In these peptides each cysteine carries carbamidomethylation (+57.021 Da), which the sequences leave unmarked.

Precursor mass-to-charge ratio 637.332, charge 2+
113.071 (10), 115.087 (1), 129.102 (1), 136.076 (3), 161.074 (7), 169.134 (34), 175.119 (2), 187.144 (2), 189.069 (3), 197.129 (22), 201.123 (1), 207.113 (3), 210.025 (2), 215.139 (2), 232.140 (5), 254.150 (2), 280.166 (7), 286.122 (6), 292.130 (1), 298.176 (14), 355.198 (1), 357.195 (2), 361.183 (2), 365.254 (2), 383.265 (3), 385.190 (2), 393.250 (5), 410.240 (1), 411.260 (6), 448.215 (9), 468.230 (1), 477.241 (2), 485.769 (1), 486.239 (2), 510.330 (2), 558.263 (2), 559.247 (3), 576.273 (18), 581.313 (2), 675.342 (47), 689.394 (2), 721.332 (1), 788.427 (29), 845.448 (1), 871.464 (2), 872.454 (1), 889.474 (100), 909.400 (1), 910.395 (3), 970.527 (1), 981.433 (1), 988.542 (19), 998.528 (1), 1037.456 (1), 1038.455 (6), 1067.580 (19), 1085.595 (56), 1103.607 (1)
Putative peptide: GMPVTIVQSEGR, 0.99
Modified residues: none | Elemental formula: C53H92N16O18S | Backbone bonds with an ion: 10 of 11 | Organism: Acanthamoeba castellanii | Neutral mass: 1272.649 Da | Residues the ladder does not order: G1-M2
Fragment matches:
889.474: y8
1085.595: y10
675.342: y6
169.134: internal-PV-CO
788.427: y7
197.129: internal-PV
1067.580: y10-H2O
988.542: y9
576.273: y5
298.176: internal-PVT
448.215: y4
161.074: a2
280.166: internal-PVT-H2O
411.260: internal-PVTI
286.122: b3
232.140: y2
189.069: b2
559.247: y5-NH3
510.330: internal-PVTIV
175.119: y1
558.263: y5-H2O
385.190: b4
215.139: internal-TI
871.464: y8-H2O
361.183: y3
187.144: internal-TI-CO
357.195: a4
486.239: b5
581.313: b6-H2O
872.454: y8-NH3
201.123: internal-VT
970.527: y9-H2O
468.230: b5-H2O
485.769: y9-H2O^2+

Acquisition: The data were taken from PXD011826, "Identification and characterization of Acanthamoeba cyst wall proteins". Derived from Acanthamoeba castellanii str. Neff. Proteomic identification of cyst wall proteins of Acanthamoeba castellanii from purified mature cyst walls. Biological replicates were digested in solution or in gel with trypsin or chymotrypsin and analysed by LC-MS/MS to identify lectin families. Cysts bead-beaten, cyst walls purified on Percoll gradient and membrane filtration, reduced, alkylated, trypsin or chymotrypsin digestion; C18 nanoUPLC, 2-40% ACN gradient 40 or 90 min, Q Exactive or Q Exactive HF, data-dependent. Sample conditions: strain: Neff; material: purified mature cyst walls. Peptides were generated by digestion with trypsin.